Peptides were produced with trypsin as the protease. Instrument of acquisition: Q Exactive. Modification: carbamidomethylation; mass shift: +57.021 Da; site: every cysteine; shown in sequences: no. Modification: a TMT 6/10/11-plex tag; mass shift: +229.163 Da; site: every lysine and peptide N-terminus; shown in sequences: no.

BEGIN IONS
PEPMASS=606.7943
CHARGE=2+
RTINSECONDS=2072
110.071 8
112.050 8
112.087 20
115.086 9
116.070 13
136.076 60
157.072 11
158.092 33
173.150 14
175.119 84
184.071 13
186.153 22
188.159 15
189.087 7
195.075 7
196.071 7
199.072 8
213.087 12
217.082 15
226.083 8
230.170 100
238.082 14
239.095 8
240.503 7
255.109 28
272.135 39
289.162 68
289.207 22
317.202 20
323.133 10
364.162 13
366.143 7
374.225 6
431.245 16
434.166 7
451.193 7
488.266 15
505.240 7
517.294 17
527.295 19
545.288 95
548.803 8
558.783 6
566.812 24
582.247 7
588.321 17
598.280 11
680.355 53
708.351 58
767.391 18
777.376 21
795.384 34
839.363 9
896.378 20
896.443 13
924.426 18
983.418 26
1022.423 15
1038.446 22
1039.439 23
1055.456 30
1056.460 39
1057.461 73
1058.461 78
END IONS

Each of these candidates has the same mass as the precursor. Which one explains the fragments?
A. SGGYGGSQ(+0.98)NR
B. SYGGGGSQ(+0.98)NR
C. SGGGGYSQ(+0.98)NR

The answer is C. Count the b and y ions that match: 11 for A, 8 for B and 13 for C.

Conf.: 0.99
Ions assigned: 230.170 [intact tag]; 545.288 [b5]; 175.119 [y1]; 289.162 [y2]; 136.076 [imm(Y)]; 708.351 [b6]; 680.355 [a6]; 272.135 [y2-NH3]; 795.384 [b7]; 158.092 [y1-NH3]; 289.207 [a1]; 777.376 [b7-H2O]; 896.378 [y9]; 112.087 [imm(R-NH3)]; 317.202 [b1]; 767.391 [a7]; 924.426 [b8]; 517.294 [a5]; 431.245 [b3]; 488.266 [b4]; 217.082 [int SQ(+0.98)]; 598.280 [precursor-NH3(2+)]; 839.363 [y8]; 199.072 [int SQ(+0.98)-H2O]; 189.087 [int SQ(+0.98)-CO]; 505.240 [y4]; 374.225 [b2]